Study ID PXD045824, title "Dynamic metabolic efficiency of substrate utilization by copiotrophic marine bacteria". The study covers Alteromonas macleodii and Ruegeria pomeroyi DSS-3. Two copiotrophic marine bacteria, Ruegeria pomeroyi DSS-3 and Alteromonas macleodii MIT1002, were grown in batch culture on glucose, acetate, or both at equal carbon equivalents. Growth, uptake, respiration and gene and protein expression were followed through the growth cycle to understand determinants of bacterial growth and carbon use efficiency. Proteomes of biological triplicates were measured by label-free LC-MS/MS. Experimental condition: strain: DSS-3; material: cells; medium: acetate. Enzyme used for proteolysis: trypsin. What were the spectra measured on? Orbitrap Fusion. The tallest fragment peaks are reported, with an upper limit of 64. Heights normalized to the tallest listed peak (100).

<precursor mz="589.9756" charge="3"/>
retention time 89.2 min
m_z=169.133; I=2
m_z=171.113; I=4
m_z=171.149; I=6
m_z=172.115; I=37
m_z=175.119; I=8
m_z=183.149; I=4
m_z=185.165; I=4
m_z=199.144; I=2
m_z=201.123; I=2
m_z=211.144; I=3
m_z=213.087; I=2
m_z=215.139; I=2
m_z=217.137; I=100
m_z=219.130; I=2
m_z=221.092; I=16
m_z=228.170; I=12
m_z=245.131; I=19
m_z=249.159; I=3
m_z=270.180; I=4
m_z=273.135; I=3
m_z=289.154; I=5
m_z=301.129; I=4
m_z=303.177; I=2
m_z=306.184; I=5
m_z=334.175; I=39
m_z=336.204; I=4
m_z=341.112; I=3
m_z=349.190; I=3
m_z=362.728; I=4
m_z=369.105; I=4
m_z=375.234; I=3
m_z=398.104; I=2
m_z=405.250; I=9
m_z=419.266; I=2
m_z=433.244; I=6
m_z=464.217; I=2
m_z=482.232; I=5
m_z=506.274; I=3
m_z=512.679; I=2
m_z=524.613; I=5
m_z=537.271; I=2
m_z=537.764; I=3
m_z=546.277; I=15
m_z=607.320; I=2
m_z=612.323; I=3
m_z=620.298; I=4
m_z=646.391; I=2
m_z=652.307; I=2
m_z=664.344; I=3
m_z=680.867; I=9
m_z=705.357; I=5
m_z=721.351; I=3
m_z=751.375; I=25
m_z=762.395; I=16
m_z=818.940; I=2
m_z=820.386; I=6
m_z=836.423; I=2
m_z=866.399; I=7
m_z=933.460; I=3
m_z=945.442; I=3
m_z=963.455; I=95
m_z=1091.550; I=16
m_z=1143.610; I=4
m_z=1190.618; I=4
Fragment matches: 175.119 is y1, 375.234 is y3, 506.274 is y4, 607.320 is y5, 664.344 is y6, 751.375 is y7, 866.399 is y8, 963.455 is y9, 482.232 is y9^2, 1091.550 is y10, 546.277 is y10^2, 1190.618 is y11, 680.867 is y13^2, 762.395 is y14^2, 818.940 is y15^2, 245.131 is b2, 945.442 is y9-H2O, 537.271 is y10-H2O^2, 537.764 is y10-NH3^2, 217.137 is a2, 171.113 is int(GL), 201.123 is int(SL), 213.087 is int(PD), 221.092 is int(YG), 228.170 is int(VK), 270.180 is int(GLV), 334.175 is int(IYG), 433.244 is int(YGLV)
Peptide call: MIYGLVKPDSGTMSLR (confidence 99%)
Mods: none
Elemental formula: C77H130N20O23S2
Error: -0.5 ppm
Intensity explained: 73%
Bonds covered: 13 of 15
Protein's organism: Ruegeria pomeroyi
Residues whose order the peaks leave open: G4-L5, S14-L15